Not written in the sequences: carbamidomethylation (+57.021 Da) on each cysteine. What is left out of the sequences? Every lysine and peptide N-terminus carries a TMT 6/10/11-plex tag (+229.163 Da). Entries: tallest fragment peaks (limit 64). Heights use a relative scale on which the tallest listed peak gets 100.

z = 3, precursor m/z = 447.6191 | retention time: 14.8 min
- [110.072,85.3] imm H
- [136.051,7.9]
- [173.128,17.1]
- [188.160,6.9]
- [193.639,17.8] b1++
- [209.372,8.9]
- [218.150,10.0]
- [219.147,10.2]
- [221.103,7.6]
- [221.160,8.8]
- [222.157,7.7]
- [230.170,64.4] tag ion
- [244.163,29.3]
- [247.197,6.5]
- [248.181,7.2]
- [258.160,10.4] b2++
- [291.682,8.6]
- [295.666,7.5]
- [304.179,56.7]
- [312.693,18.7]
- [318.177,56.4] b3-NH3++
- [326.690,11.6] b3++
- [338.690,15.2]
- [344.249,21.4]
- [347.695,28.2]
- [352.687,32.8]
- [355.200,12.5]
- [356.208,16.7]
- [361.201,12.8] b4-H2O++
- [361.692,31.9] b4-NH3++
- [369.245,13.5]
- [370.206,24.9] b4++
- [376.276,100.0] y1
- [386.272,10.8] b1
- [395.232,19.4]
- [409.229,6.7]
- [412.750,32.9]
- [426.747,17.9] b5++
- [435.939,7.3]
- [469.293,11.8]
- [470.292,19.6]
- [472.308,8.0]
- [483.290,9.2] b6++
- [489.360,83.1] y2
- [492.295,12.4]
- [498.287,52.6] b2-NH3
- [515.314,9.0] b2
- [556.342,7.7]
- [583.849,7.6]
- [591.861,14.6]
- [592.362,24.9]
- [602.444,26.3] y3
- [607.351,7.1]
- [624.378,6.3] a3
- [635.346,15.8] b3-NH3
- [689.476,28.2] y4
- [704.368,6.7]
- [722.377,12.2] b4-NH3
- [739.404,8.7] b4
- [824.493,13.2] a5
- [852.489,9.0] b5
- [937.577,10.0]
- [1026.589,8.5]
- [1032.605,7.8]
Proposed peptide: REHSLIK [99%]
Mods: only the fixed ones; Elemental formula: C54[13C]8H107N15[15N]2O15; Theoretical neutral mass: 1339.8342 Da; Precursor mass error: +1.0 ppm; Bonds covered: 6 of 6; Protein's organism: Homo sapiens; Precursor neutral mass: 1339.835 Da; Residues whose order the peaks leave open: none

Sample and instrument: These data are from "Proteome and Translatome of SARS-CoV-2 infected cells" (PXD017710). Taxon: Homo sapiens. The sample: run type: fraction series; material: cells; fraction: 5. Proteins were digested with trypsin. Setup: Q Exactive HF, HCD.